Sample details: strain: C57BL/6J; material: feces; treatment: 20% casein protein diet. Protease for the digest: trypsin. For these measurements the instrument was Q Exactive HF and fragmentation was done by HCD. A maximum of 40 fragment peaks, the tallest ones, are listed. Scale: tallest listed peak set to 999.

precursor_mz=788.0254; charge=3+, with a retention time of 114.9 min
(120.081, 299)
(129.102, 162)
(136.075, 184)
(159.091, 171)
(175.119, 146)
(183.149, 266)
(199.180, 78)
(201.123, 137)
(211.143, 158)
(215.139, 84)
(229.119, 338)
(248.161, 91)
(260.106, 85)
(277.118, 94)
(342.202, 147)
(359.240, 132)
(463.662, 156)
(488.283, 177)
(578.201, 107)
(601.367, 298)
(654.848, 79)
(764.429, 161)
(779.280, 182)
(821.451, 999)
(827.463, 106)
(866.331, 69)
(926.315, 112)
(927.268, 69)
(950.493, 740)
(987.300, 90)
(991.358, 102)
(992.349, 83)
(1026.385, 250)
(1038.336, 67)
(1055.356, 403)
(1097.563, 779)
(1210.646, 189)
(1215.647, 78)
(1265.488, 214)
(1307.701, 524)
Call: KC(+57.02)C(+57.02)ESNM(+15.99)EPLFEGYIEALR
Estimated probability: 0.99
Other contenders: none close
Chemical formula: C100H156N26O34S3
Calculated mass: 2361.0439 Da
Backbone bonds with an ion: 13 of 18
Neutral mass: 2361.054 Da
Peaks accounted for: 120.081 = imm F; 136.075 = imm Y; 175.119 = y1; 183.149 = internal PL-CO; 211.143 = internal PL; 277.118 = internal FE; 359.240 = y3; 463.662 = b7++; 488.283 = y4; 578.201 = b4; 601.367 = y5; 764.429 = y6; 779.280 = b6; 821.451 = y7; 926.315 = b7; 950.493 = y8; 991.358 = b8-CH4SO; 1038.336 = b8-NH3; 1055.356 = b8; 1097.563 = y9; 1210.646 = y10; 1265.488 = b10; 1307.701 = y11